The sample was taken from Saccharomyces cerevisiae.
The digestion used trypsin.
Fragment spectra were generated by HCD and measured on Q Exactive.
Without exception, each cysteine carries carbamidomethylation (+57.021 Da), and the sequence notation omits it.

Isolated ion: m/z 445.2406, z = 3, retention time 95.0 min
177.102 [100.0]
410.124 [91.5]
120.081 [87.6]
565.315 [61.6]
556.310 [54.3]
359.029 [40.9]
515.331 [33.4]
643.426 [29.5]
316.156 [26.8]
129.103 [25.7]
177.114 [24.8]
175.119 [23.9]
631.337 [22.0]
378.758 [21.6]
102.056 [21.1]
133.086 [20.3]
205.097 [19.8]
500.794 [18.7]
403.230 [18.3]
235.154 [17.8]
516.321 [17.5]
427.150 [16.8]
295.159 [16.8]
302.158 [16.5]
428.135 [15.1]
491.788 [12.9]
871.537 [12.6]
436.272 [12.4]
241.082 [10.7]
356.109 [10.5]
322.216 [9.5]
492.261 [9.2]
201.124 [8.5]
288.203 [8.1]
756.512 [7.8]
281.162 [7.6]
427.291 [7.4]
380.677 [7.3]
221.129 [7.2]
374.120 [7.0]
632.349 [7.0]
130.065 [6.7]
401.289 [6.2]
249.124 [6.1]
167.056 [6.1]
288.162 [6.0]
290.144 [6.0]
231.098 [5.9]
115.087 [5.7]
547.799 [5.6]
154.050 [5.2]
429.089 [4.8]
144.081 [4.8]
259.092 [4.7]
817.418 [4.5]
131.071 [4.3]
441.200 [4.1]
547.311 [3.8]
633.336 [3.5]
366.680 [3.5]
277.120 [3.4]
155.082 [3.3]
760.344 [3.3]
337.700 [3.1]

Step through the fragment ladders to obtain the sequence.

Precursor (3+) at m/z 445.2406: neutral mass 1332.700 Da.

y series, reading in from the C-terminus, initial value water plus a proton (19.018):
y1 175.119: +156.101 = R
y2 288.203: +113.084 = L/I
y3 401.289: +113.086 = L/I
y4 515.331: +114.042 = N
y5 643.426: +128.095 = K
y6 756.512: +113.086 = L/I
y7 871.537: +115.025 = D
Difference between MH+ and the last y ion: 462.17 = an unresolved gap

Reading, N- to C-terminus: [gap 462.17]DLKNLLR (unresolved stretches are given as masses). L stands for leucine or isoleucine, which have the same mass.

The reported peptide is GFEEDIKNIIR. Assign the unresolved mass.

GFEE weighs 462.175, for the gap of 462.17.
Total: 1332.704 Da calculated, 1332.700 Da from the precursor.

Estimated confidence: confident
Peak labels: imm. E (102.06); imm. F (120.08); y1 (175.12); a2 (177.10); b2 (205.10); internal EE-CO (231.10); internal EE-H2O (241.08); internal FE-CO (249.12); internal EE (259.09); internal FE (277.12); y2 (288.20); y5++ (322.22); internal EED-H2O (356.11); internal EED (374.12); y6++ (378.76); y3 (401.29); y7++ (436.27); y8-H2O++ (491.79); y8++ (500.79); y4 (515.33); y9-H2O++ (556.31); y9++ (565.32); y5 (643.43); y6 (756.51); y7 (871.54)